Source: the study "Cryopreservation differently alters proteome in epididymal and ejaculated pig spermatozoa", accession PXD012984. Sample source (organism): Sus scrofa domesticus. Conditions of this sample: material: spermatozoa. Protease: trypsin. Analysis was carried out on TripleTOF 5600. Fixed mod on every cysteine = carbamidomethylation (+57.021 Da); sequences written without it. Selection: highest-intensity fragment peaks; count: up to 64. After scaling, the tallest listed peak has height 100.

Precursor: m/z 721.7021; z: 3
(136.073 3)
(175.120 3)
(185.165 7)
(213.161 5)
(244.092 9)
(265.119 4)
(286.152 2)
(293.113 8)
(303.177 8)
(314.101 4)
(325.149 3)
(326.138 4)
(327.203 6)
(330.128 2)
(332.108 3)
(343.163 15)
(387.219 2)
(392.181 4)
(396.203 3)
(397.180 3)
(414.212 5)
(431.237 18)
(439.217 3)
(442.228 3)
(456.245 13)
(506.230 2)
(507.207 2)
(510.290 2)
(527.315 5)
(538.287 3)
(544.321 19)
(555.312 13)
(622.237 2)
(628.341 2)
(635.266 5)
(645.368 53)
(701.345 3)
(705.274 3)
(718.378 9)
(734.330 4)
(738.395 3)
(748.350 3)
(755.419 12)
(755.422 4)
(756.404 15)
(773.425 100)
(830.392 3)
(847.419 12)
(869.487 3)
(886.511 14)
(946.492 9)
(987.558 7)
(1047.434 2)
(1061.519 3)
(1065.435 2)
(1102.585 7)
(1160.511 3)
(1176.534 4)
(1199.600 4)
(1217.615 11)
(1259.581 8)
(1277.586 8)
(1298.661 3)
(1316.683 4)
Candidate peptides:
1. LVNEVYEVDDTIQTLQQR (prob. 0.99)
PTMs: none | Mass error: -0.5 ppm | Explained intensity: 90% | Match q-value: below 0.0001 | Neutral mass: 2162.084 Da
Peak identities: {"y6": 773.425, "y5": 645.368, "y4": 544.321, "y3": 431.237, "y6-17": 756.404, "VNE internal": 343.163, "y7": 886.511, "b4": 456.245, "b5": 555.312, "b7": 847.419, "y6-18": 755.419, "y10": 1217.615, "b8": 946.492, "NE internal": 244.092, "b6": 718.378, "b11": 1277.586, "y2": 303.177, "b11-18": 1259.581, "YE internal": 293.113, "a2": 185.165, "y8": 987.558, "y9": 1102.585, "b3": 327.203, "b2": 213.161, "y3-17": 414.212, "EVY internal": 392.181, "y10-18": 1199.600, "y11": 1316.683, "DDT-18 internal": 314.101, "YE-28 internal": 265.119, "b10": 1176.534, "b7-17": 830.392, "b6-17": 701.345, "y11-18": 1298.661, "VNE-18 internal": 325.149, "immonium Y": 136.073, "DDT internal": 332.108, "y7-17": 869.487, "b4-17": 439.217, "b5-17": 538.287, "VNEV internal": 442.228, "b9": 1061.519, "y1": 175.120, "y2-17": 286.152, "YEVD internal": 507.207, "y6^2": 387.219, "y5-17": 628.341, "VDD internal": 330.128}